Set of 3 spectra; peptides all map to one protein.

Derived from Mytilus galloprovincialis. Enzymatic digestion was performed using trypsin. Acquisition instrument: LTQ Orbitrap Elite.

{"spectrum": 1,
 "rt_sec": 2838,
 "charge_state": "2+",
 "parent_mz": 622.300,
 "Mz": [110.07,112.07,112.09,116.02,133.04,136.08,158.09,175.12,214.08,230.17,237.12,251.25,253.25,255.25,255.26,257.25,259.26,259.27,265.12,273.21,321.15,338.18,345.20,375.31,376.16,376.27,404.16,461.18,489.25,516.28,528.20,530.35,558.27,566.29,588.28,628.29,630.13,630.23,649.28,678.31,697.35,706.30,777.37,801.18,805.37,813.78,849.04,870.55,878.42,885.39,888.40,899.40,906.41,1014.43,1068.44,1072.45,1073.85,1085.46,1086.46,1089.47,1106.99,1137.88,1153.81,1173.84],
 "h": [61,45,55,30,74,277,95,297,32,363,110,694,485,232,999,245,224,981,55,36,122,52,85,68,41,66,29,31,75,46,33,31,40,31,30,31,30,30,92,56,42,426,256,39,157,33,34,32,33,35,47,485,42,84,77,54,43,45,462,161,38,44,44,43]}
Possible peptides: {"(+229.16)-DGSC(+57.02)GVTYR": "99%"}
Labelled peaks: 112.09 [immonium R-NH3]; 133.04 [immonium C(cam)]; 136.08 [immonium Y]; 158.09 [y1-NH3]; 175.12 [y1]; 230.17 [whole tag]; 321.15 [y2-NH3]; 338.18 [y2]; 345.20 [b1]; 404.16 [internal SC(+57.02)GV]; 489.25 [b3]; 649.28 [b4]; 678.31 [a5]; 706.30 [b5]; 777.37 [a6]; 805.37 [b6]; 878.42 [a7]; 888.40 [b7-H2O]; 899.40 [y8]; 906.41 [b7]

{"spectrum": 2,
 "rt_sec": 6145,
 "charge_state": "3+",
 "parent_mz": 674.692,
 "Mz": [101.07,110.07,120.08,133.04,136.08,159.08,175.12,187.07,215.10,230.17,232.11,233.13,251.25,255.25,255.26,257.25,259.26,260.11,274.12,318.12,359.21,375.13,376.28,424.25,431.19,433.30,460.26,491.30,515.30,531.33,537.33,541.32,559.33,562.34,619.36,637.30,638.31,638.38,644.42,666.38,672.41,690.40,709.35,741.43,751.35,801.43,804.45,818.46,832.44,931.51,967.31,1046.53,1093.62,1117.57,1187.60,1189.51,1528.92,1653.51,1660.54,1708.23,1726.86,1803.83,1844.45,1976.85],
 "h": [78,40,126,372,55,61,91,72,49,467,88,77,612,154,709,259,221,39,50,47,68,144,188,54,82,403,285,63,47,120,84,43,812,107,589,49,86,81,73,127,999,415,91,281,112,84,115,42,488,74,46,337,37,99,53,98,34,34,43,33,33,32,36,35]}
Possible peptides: {"(+229.16)-ETVIC(+57.02)VDASQAGEGK(+229.16)": "99%"}
Labelled peaks: 101.07 [immonium Q]; 133.04 [immonium C(cam)]; 159.08 [internal AS]; 187.07 [internal DA]; 215.10 [internal VD]; 230.17 [whole tag]; 232.11 [internal C(+57.02)V-CO]; 260.11 [internal C(+57.02)V]; 274.12 [internal IC(+57.02)]; 359.21 [b1]; 375.13 [internal C(+57.02)VD]; 376.28 [y1]; 433.30 [y2]; 460.26 [b2]; 531.33 [a3]; 541.32 [b3-H2O]; 559.33 [b3]; 562.34 [y3]; 619.36 [y4]; 644.42 [a4]; 672.41 [b4]; 690.40 [y5]; 801.43 [y6-NH3]; 804.45 [a5]; 818.46 [y6]; 832.44 [b5]; 931.51 [b6]; 1046.53 [b7]; 1117.57 [b8]

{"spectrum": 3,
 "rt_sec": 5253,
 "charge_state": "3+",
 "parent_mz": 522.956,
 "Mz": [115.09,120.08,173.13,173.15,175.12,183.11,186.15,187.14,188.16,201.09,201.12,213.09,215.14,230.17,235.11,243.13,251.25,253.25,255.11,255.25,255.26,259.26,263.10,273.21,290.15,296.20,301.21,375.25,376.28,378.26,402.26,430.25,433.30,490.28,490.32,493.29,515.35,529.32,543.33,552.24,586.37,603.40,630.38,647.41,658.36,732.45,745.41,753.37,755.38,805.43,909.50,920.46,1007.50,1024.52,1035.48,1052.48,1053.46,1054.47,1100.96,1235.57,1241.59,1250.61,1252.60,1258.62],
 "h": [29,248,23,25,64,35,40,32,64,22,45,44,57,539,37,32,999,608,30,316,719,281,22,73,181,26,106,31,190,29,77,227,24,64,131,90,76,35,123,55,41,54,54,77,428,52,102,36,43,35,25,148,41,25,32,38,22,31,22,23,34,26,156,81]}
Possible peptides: {"(+229.16)-AELDFDDRK(+229.16)": "99%"}
Labelled peaks: 120.08 [immonium F]; 230.17 [whole tag]; 273.21 [a1]; 301.21 [b1]; 376.28 [y1]; 402.26 [a2]; 430.25 [b2]; 543.33 [b3]; 630.38 [y3-NH3]; 647.41 [y3]; 658.36 [b4]; 745.41 [y4-NH3]; 805.43 [b5]; 909.50 [y5]; 920.46 [b6]; 1007.50 [y6-NH3]; 1035.48 [b7]

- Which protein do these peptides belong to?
  Calponin-homology (CH) domain-containing protein (MGAL_10B092334B, A0A8B6CEG0).